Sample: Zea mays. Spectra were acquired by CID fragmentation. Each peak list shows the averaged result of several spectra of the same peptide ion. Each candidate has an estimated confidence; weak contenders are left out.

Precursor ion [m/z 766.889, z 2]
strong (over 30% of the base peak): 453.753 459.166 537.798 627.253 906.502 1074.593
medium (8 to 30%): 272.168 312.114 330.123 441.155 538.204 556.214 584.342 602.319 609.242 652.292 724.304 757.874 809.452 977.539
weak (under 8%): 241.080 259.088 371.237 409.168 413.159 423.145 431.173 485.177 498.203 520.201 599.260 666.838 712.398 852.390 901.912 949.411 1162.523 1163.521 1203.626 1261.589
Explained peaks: 272.168 [y2 +PR], 371.237 [y3 +V], 584.342 [y6 +GGV], 712.398 [y8 +GA], 809.452 [y9 +P], 906.502 [y10 +P], 453.753 [y10^2+], 977.539 [y11 +A], 1074.593 [y12 +P], 537.798 [y12^2+], 1203.626 [y13 +E], 602.319 [y13^2+], 666.838 [y14^2+ +E], 330.123 [b3 +EAE], 459.166 [b4 +E], 556.214 [b5 +P], 627.253 [b6 +A], 724.304 [b7 +P], 949.411 [b10 +PGA], 1162.523 [b13 +GGV], 1261.589 [b14 +V], 312.114 [b3-18], 441.155 [b4-18], 538.204 [b5-18], 609.242 [b6-18], 431.173 [a4], 599.260 [a6], 757.874 [p-18^2+], 241.080 [internal-EE-18], 259.088 [internal-EE], 1163.521 [b13 isotope]
Putative IDs: {"EAEEPAPPGAGGVVPR": 0.99}
Modifications: none
Formula: C66H105N19O23